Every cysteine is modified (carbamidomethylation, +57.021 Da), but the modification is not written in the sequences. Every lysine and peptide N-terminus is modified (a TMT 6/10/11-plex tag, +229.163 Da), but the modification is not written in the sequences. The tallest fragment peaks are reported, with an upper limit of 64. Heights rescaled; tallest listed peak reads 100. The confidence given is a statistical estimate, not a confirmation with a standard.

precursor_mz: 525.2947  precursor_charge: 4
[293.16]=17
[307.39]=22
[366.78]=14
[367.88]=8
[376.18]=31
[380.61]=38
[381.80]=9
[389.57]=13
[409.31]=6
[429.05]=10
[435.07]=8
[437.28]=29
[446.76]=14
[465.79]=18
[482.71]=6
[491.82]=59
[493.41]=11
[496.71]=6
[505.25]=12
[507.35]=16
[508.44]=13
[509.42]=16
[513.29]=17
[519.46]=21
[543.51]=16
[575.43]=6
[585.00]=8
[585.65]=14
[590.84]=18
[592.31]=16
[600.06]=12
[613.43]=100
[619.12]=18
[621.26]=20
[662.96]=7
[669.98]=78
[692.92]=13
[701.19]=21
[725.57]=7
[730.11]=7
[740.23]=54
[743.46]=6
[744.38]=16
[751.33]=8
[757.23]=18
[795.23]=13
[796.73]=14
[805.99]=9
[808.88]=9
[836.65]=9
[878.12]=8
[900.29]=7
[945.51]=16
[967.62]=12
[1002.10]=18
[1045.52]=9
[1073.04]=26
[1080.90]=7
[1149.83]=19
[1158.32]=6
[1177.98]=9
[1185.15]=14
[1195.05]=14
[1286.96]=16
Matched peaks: none made
Leading candidate: unidentified
Observed mass: 2097.150 Da

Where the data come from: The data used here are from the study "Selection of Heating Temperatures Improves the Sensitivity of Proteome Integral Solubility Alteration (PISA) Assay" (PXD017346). The biological material was derived from Homo sapiens. Sample conditions: material: cell line lysate. The peptides result from digestion with trypsin. For these measurements the instrument was Orbitrap Fusion and fragmentation was done by CID. Expect fragment mass errors of up to 0.5 m/z.